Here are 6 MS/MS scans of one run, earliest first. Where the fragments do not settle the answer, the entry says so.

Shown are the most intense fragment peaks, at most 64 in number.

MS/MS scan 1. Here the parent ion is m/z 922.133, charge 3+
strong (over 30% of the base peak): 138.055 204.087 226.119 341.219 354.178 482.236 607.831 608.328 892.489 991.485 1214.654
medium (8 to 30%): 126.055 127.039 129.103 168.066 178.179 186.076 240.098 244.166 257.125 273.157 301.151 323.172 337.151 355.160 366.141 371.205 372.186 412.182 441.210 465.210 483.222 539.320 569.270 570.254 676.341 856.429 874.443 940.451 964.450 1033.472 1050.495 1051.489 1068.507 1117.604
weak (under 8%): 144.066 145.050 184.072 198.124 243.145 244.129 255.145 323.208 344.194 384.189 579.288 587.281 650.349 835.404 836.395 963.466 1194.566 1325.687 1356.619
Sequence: GSGVAQSPQQQPQQQPPQPQQPTPPK as its M+1 isotope
Confidence: 55%
Alternatives: GSGVAQSPQQQPQQ[+0.9840]QPPQPQQPTPPK 10%; GSGVAQSPQQQPQQQ[+0.9840]PPQPQQPTPPK 10%; GSGVAQSPQQQPQ[+0.9840]QQPPQPQQPTPPK 10%
Source protein: Phosphofurin acidic cluster sorting protein 1 (Pacs1, Q8K212); Observed mass: 2763.377 Da (M+1 peak)
Peak identities, taking the likeliest candidate: y1-H2O at 129.103; b3-H2O at 184.072; int(PQ-CO) at 198.124; int(PQ) at 226.119; int(SGV) at 244.129; y2 at 244.166; int(QQ) at 257.125; a4 at 273.157; b4 at 301.151; int(QPP) at 323.172; y3-H2O at 323.208; y3 at 341.219; a5 at 344.194; b5-H2O at 354.178; b5 at 372.186; int(AQSP) at 384.189; int(QSPQ) at 441.210; b6-H2O at 482.236; b6-NH3 at 483.222; y5 at 539.320; b7-H2O at 569.270; b7-NH3 at 570.254; int(PQQQP) at 579.288; b7 at 587.281; y11 2+ at 607.831; y11 2+ isotope at 608.328; y6-NH3 at 650.349; int(PQQQPP) at 676.341; y8 at 892.489; b10 at 940.451; b11-H2O at 1050.495; b11-NH3 at 1051.489; b11 at 1068.507; y10 at 1117.604; y11 at 1214.654; y12-NH3 at 1325.687

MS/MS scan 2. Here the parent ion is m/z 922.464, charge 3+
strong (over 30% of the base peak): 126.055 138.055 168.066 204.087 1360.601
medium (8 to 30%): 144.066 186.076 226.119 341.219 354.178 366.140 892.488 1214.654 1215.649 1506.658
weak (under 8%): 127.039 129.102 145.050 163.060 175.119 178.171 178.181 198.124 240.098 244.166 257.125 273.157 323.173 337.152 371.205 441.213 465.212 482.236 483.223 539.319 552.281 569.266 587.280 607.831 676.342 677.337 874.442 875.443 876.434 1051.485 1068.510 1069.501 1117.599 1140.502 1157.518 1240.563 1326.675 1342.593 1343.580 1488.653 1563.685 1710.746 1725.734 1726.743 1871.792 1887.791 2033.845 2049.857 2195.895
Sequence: GSGVAQSPQQQPQ[+0.9840]QQPPQPQQPTPPK as its M+1 isotope
Confidence: 45%
Alternatives: GSGVAQSPQ[+0.9840]QQPQQQPPQPQQPTPPK as its M+1 isotope 20%; GSGVAQSPQQQPQQ[+0.9840]Q[+0.9840]PPQPQQPTPPK 5%
Observed mass: 2764.370 Da (M+1 peak)
Peak identities, taking the likeliest candidate: y1-H2O at 129.102; y2 at 244.166; y3 at 341.219; b5-H2O at 354.178; b6-H2O at 482.236; b6-NH3 at 483.223; y5 at 539.319; b7-H2O at 569.266; b7 at 587.280; y11 2+ at 607.831; y8 at 892.488; b11-NH3 at 1051.485; b11 at 1068.510; y10 at 1117.599; y11 at 1214.654; y11 isotope at 1215.649

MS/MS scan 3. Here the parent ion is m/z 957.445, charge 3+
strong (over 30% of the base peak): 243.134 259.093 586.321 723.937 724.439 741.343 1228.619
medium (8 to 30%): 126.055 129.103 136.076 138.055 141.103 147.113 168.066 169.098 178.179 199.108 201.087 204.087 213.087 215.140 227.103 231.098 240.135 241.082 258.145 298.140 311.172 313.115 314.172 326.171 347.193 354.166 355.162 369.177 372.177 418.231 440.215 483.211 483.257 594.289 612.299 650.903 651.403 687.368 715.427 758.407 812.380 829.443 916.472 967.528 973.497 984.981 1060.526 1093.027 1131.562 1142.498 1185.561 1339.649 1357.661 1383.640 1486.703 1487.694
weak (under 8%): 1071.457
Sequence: EELQ[+0.9840]AN[+0.9840]GSAPAADKEEPASGSAATPAAAEK
Confidence: 80%
Alternatives: EELQAN[+0.9840]GSAPAADKEEPASGSAATPAAAEK as its M+1 isotope 15%
Deamidation and a 13C precursor both add about 1 Da.
Source protein: Myristoylated alanine-rich C-kinase substrate (Marcks, P26645); Observed mass: 2869.313 Da
Peak identities, taking the likeliest candidate: y1-H2O at 129.103; int(AP-CO) at 141.103; y1 at 147.113; int(AP) at 169.098; int(TP) at 199.108; int(Q[+0.9840]A) at 201.087; int(EL-CO) at 215.140; int(EP) at 227.103; a2 at 231.098; int(APA) at 240.135; b2-H2O at 241.082; int(EL) at 243.134; y2-H2O at 258.145; b2 at 259.093; int(EPA) at 298.140; int(APAA) at 311.172; int(LQ[+0.9840]A) at 314.172; y3 at 347.193; b3-H2O at 354.166; int(PAAD) at 355.162; b3 at 372.177; y4 at 418.231; int(PAAAE) at 440.215; b4-H2O at 483.211; int(PAADK) at 483.257; y6 at 586.321; int(PAADKE) at 612.299; y7 at 687.368; y8 at 758.407; y9 at 829.443; y10 at 916.472; y11 at 973.497; y21 2+ at 984.981; y12 at 1060.526; y13 at 1131.562; y26 2+ at 1185.561; y14 at 1228.619; y15-H2O at 1339.649; y15 at 1357.661; y16 at 1486.703; y16 isotope at 1487.694

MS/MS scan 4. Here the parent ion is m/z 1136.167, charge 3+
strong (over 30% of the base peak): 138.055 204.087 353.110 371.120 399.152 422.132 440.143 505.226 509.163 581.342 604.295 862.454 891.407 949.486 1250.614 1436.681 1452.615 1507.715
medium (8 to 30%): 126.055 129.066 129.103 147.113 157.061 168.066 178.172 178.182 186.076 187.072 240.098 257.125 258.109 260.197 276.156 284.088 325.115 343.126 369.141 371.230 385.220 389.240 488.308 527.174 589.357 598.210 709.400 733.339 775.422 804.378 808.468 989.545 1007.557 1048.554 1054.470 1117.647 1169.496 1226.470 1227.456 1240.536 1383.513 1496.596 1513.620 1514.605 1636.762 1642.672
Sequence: GQ[+0.9840]DNQDSSHQESSLQQEAGEDSVSSGETVELK
Confidence: 85%
Alternatives: GQDNQ[+0.9840]DSSHQESSLQQEAGEDSVSSGETVELK 5%
The doubt is over which residue is modified.
Chemical formula: C134H212N40O64; Theoretical neutral mass: 3405.4564 Da; Source protein: Oxidation resistance protein 1 (Oxr1, Q4KMM3); Observed mass: 3405.479 Da
Peak identities, taking the likeliest candidate: y1-H2O at 129.103; y1 at 147.113; b2 at 187.072; int(EAG-H2O) at 240.098; int(EAG) at 258.109; y2 at 260.197; b3-H2O at 284.088; y3-H2O at 371.230; y3 at 389.240; y4 at 488.308; b5-NH3 at 527.174; y5 at 589.357; y7 at 775.422; y8 at 862.454; y9 at 949.486; y10 at 1048.554; b11 at 1227.456; y12 at 1250.614; b13-H2O at 1383.513; y14 at 1436.681; b14-H2O at 1496.596; y15 at 1507.715; b14 at 1514.605; y16 at 1636.762; b15 at 1642.672

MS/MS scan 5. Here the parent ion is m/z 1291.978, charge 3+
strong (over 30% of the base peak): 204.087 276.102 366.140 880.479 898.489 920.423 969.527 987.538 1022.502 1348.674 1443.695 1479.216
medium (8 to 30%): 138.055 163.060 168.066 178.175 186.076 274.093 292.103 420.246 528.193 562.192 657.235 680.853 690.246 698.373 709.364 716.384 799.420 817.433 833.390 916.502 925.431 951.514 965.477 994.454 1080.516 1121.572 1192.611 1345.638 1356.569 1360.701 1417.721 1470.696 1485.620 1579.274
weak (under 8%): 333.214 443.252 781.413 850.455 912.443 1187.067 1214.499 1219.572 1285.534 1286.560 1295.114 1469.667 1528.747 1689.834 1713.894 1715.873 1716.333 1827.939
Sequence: TELVSSVTVAPVTSENVNPVC[+57.0215]SGGAGPAAVGN[+0.9840]SETLSSVK as its M+1 isotope
Confidence: 90%
Chemical formula: C162H270N44O63S; Theoretical neutral mass: 3871.8997 Da; Source protein: G protein-regulated inducer of neurite outgrowth 1 (Gprin1, Q3UNH4); Observed mass: 3872.912 Da (M+1 peak)
Peak identities: y3 at 333.214; y4 at 420.246; b4 at 443.252; y14 2+ at 680.853; b7-H2O at 698.373; y15 2+ at 709.364; b7 at 716.384; b8-H2O at 799.420; b8 at 817.433; y8 at 850.455; b9-H2O at 898.489; b9 at 916.502; y20 2+ at 925.431; y9 at 965.477; b10-H2O at 969.527; b10 at 987.538; y10 at 1022.502; y23 2+ at 1080.516; y11 at 1121.572; y25 2+ at 1187.067; y12 at 1192.611; y27 2+ at 1295.114; y28 2+ at 1345.638; y14 at 1360.701; y15 at 1417.721; y30 2+ at 1443.695; y31-NH3 2+ at 1470.696; y31 2+ at 1479.216; y32 2+ at 1528.747; y33 2+ at 1579.274; y19 at 1689.834; b17 at 1713.894; b18 at 1827.939

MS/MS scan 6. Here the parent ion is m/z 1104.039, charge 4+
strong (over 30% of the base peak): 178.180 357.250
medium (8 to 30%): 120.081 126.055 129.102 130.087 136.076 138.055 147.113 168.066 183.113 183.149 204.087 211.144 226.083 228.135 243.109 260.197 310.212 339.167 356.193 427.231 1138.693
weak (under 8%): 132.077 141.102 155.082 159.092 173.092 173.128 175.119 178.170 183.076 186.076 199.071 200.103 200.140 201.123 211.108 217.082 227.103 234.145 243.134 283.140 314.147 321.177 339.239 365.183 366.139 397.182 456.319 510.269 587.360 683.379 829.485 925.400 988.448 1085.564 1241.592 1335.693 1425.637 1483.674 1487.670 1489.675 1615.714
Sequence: LNQATVTSN[+0.9840]RPGLFYGQC[+57.0215]SEIC[+57.0215]GSNHSFM[+15.9949]PIVLEMVPLK as its M+1 isotope
Confidence: 40%
Alternatives: LNQATVTSNRPGLFYGQ[+0.9840]C[+57.0215]SEIC[+57.0215]GSNHSFM[+15.9949]PIVLEMVPLK as its M+1 isotope 30%; LNQATVTSNRPGLFYGQ[+0.9840]C[+57.0215]SEIC[+57.0215]GSN[+0.9840]HSFM[+15.9949]PIVLEMVPLK 5%
Observed mass: 4412.127 Da (M+1 peak)
Peak identities, taking the likeliest candidate: Imm-F at 120.081; y1-H2O at 129.102; y1-NH3 at 130.087; Imm-Y at 136.076; y1 at 147.113; int(PG) at 155.082; int(AT) at 173.092; int(TV-CO) at 173.128; int(TV-H2O) at 183.113; int(PI-CO) at 183.149; int(SE-H2O) at 199.071; int(QA) at 200.103; a2 at 200.140; int(TV) at 201.123; b2-NH3 at 211.108; int(PI) at 211.144; int(SE) at 217.082; b2 at 228.135; int(NQ) at 243.109; int(EI) at 243.134; y2 at 260.197; int(PIV) at 310.212; int(NQA) at 314.147; b3-NH3 at 339.167; y3-H2O at 339.239; b3 at 356.193; y3 at 357.250; b4 at 427.231; y4 at 456.319; b5-H2O at 510.269; y5 at 587.360; int(PIVLEM) at 683.379; y7 at 829.485; y10 at 1138.693; b13-H2O at 1335.693

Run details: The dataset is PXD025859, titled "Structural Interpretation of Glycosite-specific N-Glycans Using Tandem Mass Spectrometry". Recorded for this sample: organism: Mus musculus; material: brain; treatment: hexosaminidase. Proteolysis: trypsin. Spectra from Orbitrap Fusion Lumos, fragmentation method HCD.